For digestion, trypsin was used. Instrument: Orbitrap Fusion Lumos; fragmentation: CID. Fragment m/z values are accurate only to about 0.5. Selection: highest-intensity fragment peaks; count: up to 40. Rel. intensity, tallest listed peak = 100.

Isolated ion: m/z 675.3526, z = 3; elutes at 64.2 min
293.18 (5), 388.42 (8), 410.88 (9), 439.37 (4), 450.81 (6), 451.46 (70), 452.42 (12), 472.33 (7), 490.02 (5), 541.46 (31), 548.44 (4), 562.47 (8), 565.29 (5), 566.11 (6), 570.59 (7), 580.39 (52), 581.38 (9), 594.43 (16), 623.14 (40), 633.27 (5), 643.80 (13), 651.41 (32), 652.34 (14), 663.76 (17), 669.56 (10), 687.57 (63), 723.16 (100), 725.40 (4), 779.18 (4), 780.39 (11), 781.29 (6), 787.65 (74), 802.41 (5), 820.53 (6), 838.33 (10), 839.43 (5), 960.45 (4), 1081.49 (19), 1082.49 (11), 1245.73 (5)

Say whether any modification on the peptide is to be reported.
Yes, list a TMTpro tag on the N-terminus and a TMTpro tag on K11.

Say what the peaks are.
451.46 = y1+ +K[TMTpro], 580.39 = y2+ +E, 651.41 = y3+ +A, 780.39 = y4+ +E, 472.33 = y5++ +Y, 725.40 = b3+ +[TMTpro]-QEY, 838.33 = b4+ +L, 1081.49 = b6+ +NE, 541.46 = b6++, 623.14 = b7++ +Y, 687.57 = b8++ +E, 723.16 = b9++ +A, 787.65 = b10++ +E, 633.27 = y3-H2O+, 820.53 = b4-H2O+, 669.56 = prec-H2O+++, 452.42 = y1+ 13C, 581.38 = y2+ 13C, 652.34 = y3+ 13C, 781.29 = y4+ 13C, 839.43 = b4+ 13C, 1082.49 = b6+ 13C

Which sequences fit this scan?
[TMTpro]-QEYLNEYEAEK[TMTpro]
Confidence in the match: 99%
Runners-up: none in contention

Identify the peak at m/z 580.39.
m/z 580.39 is identified as y2+, representing the last 2 residues (EK), charge 1+.